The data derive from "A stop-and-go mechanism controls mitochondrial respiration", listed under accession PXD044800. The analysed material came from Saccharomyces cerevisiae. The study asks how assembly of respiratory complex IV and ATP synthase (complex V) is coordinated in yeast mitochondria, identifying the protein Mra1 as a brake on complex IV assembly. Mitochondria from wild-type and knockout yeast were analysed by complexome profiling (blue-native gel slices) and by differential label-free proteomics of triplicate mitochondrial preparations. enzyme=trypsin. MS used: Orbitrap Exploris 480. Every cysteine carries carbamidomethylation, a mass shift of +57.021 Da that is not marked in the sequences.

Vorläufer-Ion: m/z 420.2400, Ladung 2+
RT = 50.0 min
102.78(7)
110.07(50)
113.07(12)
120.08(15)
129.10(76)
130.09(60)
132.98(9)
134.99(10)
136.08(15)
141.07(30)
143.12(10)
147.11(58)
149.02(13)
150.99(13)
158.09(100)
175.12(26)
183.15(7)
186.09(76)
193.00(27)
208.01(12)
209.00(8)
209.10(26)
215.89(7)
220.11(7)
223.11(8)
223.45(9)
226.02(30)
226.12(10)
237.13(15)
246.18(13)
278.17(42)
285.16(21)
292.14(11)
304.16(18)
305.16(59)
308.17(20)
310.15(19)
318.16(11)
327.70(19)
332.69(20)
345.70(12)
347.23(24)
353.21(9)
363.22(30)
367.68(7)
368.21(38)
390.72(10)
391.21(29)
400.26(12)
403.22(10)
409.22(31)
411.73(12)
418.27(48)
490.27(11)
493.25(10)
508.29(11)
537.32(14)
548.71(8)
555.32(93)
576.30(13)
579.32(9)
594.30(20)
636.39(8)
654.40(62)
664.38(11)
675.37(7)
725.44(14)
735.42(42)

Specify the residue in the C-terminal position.
Lysine, K.

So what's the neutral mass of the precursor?
The calculation (m/z − 1.00728) × 2 returns 838.465 Da.

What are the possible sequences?
NAVHATVK
Assignment confidence: near certain, 99%

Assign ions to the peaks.
110.07: imm. H
129.10: y1-H2O
130.09: y1-NH3
147.11: y1
158.09: a2
186.09: b2
209.10: internal-HA
237.13: internal-VH
246.18: y2
278.17: y5++
285.16: b3
292.14: internal-HAT-H2O
308.17: internal-AVH
310.15: internal-HAT
327.70: y6++
347.23: y3
363.22: y7++
400.26: y4-H2O
409.22: internal-VHAT
411.73: prec-NH3++
418.27: y4
493.25: b5
537.32: y5-H2O
555.32: y5
576.30: b6-H2O
594.30: b6
636.39: y6-H2O
654.40: y6
725.44: y7

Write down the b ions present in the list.
b2, b3, b5 and b6.

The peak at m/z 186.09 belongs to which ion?
Peak m/z 186.09 -> b2: the first 2 residues (NA), charge 1+.

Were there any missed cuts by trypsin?
None.

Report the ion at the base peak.
Peak m/z 158.09 -> a2: the first 2 residues (NA), charge 1+, minus CO.